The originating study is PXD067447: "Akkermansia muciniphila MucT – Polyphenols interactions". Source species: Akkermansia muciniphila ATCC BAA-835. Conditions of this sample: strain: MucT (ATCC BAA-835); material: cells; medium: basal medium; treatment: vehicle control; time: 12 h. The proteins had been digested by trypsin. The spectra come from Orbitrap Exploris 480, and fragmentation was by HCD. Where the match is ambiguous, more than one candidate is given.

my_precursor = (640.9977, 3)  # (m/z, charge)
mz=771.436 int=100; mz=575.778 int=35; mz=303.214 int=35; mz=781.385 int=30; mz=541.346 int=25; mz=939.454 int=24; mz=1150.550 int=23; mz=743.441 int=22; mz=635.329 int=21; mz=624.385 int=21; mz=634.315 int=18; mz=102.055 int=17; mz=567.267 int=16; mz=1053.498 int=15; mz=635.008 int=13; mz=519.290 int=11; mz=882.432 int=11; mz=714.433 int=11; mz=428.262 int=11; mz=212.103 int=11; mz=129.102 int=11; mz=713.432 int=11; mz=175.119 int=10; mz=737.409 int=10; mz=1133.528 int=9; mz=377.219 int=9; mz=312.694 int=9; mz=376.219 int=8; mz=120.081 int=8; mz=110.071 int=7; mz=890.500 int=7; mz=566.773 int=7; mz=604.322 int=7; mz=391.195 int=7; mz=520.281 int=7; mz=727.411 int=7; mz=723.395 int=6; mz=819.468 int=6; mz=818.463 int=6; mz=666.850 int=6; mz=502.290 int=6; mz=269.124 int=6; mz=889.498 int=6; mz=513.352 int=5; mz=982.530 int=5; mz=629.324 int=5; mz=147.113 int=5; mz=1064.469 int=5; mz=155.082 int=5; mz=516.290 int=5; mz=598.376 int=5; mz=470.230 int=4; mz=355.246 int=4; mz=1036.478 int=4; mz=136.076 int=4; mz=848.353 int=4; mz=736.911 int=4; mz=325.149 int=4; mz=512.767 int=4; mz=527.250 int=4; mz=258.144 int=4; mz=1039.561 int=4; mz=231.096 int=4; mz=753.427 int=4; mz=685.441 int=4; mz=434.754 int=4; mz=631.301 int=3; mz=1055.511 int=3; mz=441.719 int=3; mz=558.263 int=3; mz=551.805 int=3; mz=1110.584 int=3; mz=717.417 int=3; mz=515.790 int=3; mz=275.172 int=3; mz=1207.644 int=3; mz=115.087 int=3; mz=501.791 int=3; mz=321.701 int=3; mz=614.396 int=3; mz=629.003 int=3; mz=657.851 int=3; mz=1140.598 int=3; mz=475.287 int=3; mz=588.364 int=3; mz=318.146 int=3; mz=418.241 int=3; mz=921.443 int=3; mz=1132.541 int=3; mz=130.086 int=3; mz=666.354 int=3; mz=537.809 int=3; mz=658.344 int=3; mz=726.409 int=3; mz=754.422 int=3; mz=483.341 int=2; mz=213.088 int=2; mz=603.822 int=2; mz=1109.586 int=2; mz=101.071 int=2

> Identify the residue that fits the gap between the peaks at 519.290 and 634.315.
Here the gap is 115.025, a match for aspartate (D) with its residue mass of 115.027.

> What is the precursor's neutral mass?
Subtract 1.00728 from the m/z and multiply the result by 3: 1919.971 Da.

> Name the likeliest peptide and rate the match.
RIASITEPNGTFDTDKR
Match confidence: very strong, 99%

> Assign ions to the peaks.
102.055 = imm(E), 120.081 = imm(F), 175.119 = y1, 212.103 = int. PN, 213.088 = int. TE-H2O, 231.096 = int. TE, 269.124 = int. PNG, 303.214 = y2, 312.694 = b6-H2O 2+, 321.701 = b6 2+, 377.219 = b7-H2O 2+, 391.195 = y6 2+, 418.241 = y3, 428.262 = b4, 441.719 = y7 2+, 470.230 = y8 2+, 513.352 = a5, 519.290 = y4, 520.281 = b10 2+, 527.250 = y9 2+, 541.346 = b5, 566.773 = y10-H2O 2+, 567.267 = y10-NH3 2+, 575.778 = y10 2+, 624.385 = b6-H2O, 634.315 = y5, 743.441 = a7, 753.427 = b7-H2O, 771.436 = b7, 781.385 = y6, 882.432 = y7, 921.443 = y8-H2O, 939.454 = y8, 982.530 = b9, 1036.478 = y9-NH3, 1039.561 = b10, 1053.498 = y9, 1132.541 = y10-H2O, 1133.528 = y10-NH3, 1140.598 = b11, 1150.550 = y10
Apparently also in the isolation window: RVVKTEPGYATELVTQK/3 at m/z 640.36, with 147.113 = y1, 275.172 = y2, 355.246 = b3, 376.219 = y3, 475.287 = y4, 483.341 = b4, 713.432 = b6, 717.417 = y6, 818.463 = y7, 889.498 = y8, 1109.586 = y10